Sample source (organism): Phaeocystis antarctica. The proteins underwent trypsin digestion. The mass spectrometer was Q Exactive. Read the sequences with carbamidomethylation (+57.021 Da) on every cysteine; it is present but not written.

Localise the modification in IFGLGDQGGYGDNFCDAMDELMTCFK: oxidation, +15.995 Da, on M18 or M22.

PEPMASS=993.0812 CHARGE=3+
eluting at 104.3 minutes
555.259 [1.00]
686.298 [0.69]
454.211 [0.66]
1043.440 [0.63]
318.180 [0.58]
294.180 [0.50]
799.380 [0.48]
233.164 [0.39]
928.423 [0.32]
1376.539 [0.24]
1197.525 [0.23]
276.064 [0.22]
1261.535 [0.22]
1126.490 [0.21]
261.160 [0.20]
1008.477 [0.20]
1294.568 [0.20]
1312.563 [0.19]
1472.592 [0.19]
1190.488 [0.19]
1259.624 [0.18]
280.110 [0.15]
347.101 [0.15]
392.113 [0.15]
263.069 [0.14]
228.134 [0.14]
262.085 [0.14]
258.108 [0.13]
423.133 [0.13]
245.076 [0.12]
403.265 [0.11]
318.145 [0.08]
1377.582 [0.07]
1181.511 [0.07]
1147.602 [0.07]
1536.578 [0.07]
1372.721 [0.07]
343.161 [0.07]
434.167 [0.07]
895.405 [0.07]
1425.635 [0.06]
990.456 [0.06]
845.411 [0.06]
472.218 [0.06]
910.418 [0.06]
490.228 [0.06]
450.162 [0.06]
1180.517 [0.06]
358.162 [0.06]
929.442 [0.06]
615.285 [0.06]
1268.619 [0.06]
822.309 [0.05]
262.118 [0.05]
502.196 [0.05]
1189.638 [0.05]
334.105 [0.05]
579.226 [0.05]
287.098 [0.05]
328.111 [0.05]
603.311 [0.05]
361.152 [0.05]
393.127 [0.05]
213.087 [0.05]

There is a fit between y(5) at 686.298, y(6) at 799.380 and y(8) at 1043.440 and M18, and none between y(5) at 686.298, y(6) at 799.380 and y(8) at 1043.440 and M22. The site is M18, and the peptide is written IFGLGDQGGYGDNFCDAM[Oxidation]DELMTCFK.

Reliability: almost certain
Matched peaks:
mz,ion
555.259,y(4)
686.298,y(5)
454.211,y(3)
1043.440,y(8)
318.180,b(3)
294.180,y(2)
799.380,y(6)
233.164,a(2)
928.423,y(7)
1376.539,y(11)
1197.525,y(10)-CH4SO
276.064,internal CD
1261.535,y(10)
1126.490,y(9)-CH4SO
261.160,b(2)
1008.477,b(10)
1294.568,b(13)
1190.488,y(9)
347.101,internal CDA
392.113,internal M[Oxidation]DE
263.069,internal M[Oxidation]D
228.134,internal GLG
262.085,internal TC
423.133,internal FCD
245.076,internal DE
1181.511,b(12) isotope
1536.578,y(12)
343.161,internal GLGD
434.167,internal GDNF
990.456,b(10)-H2O
845.411,b(9)
910.418,y(7)-H2O
450.162,internal YGDN
1180.517,b(12)
358.162,internal DEL
262.118,internal NF
334.105,internal DAM[Oxidation]
287.098,internal GDN
603.311,b(6)
393.127,internal MTC